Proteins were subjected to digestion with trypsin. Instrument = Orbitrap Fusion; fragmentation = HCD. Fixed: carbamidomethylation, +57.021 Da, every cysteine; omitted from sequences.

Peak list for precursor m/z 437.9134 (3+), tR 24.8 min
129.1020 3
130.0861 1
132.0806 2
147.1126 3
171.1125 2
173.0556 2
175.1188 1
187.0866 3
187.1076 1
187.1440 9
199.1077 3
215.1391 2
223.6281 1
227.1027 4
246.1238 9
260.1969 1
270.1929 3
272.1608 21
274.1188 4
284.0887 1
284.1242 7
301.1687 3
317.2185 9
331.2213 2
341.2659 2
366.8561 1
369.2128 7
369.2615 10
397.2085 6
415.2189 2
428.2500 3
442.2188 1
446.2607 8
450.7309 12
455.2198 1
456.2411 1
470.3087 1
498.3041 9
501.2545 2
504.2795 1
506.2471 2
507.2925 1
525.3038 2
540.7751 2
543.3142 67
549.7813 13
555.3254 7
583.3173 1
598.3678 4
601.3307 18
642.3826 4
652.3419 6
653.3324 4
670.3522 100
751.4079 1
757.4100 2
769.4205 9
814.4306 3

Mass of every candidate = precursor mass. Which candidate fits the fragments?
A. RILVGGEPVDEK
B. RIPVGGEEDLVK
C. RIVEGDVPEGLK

C (RIVEGDVPEGLK). The b and y ions that match come to 3 for A, 3 for B and 16 for C.

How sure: 99%
Fragment annotation: 670.35: b6, 543.31: y5, 272.16: y5^2, 369.26: b3, 317.22: y3, 498.30: b4, 769.42: b7, 446.26: y4, 555.33: b5, 284.12: int PEG, 397.21: int PEGL, 652.34: b6-18, 653.33: b6-17, 642.38: y6, 227.10: int PE, 147.11: y1, 199.11: int PE-28, 814.43: y8, 270.19: b2, 129.10: y1-18, 428.25: y4-18, 525.30: y5-18, 341.27: a3, 173.06: int GD, 757.41: y7, 171.11: int GL, 130.09: y1-17, 470.31: a4, 260.20: y2, 583.32: b11^2, 751.41: b7-18